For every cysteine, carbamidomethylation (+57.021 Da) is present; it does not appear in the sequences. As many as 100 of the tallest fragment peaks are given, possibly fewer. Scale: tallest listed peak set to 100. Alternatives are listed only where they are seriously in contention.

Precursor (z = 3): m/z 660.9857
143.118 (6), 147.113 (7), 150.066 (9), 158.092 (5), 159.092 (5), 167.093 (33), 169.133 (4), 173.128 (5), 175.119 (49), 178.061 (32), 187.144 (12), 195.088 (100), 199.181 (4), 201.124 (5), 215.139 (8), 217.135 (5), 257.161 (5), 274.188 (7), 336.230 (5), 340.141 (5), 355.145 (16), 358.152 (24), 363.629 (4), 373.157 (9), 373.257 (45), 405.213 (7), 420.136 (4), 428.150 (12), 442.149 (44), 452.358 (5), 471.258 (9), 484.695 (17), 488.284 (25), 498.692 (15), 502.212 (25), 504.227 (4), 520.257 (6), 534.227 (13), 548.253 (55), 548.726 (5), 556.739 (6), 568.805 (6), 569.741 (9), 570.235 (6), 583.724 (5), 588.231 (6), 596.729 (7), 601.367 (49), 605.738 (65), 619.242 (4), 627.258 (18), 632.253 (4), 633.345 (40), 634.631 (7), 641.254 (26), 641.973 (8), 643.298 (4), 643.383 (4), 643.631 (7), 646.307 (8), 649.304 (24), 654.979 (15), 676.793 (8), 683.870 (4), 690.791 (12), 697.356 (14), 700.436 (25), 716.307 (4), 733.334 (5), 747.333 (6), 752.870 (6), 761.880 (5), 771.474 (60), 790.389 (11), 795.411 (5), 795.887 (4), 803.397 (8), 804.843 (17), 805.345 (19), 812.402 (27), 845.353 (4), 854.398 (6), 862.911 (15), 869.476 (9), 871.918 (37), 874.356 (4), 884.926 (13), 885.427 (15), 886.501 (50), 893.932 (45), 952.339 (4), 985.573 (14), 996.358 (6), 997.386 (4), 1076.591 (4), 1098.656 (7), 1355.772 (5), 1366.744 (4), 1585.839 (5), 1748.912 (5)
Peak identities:
| m/z | ion |
|---|---|
| 175.12 | y1 +R |
| 274.19 | y2 +V |
| 373.26 | y3 +V |
| 488.28 | y4 +D |
| 601.37 | y5 +L |
| 700.44 | y6 +V |
| 771.47 | y7 +A |
| 886.50 | y8 +D |
| 985.57 | y9 +V |
| 1098.66 | y10 +L |
| 697.36 | y13 2+ +GAE(+37.95) |
| 761.88 | y14 2+ +E |
| 812.40 | y15 2+ +T |
| 893.93 | y16 2+ +Y |
| 641.97 | y17 3+ +H |
| 195.09 | b2 +GH |
| 358.15 | b3 +Y |
| 716.31 | b7 |
| 442.15 | b8 2+ +E(+37.95) |
| 498.69 | b9 2+ +L |
| 605.74 | b11 2+ +VD |
| 641.25 | b12 2+ +A |
| 690.79 | b13 2+ +V |
| 747.33 | b14 2+ +L |
| 804.84 | b15 2+ +D |
| 158.09 | y1-NH3 |
| 257.16 | y2-NH3 |
| 471.26 | y4-NH3 |
| 869.48 | y8-NH3 |
| 752.87 | y14-H2O 2+ |
| 803.40 | y15-H2O 2+ |
| 884.93 | y16-H2O 2+ |
| 885.43 | y16-NH3 2+ |
| 340.14 | b3-H2O |
| 570.24 | b5-H2O |
| 627.26 | b6-H2O |
| 596.73 | b11-H2O 2+ |
| 632.25 | b12-H2O 2+ |
| 167.09 | a2 |
| 654.98 | prec-H2O 3+ |
| 805.35 | b15 2+ M+1 |
Best match: GHYTEGAELVDAVLDVVR plus a calcium ion in place of two protons (+37.947 Da), site not determined
Posterior probability: 90%

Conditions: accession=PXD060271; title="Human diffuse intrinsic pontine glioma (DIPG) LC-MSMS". Taxon: Homo sapiens. The proteins had been digested by trypsin. Note that the data were acquired on Q Exactive HF with HCD fragmentation.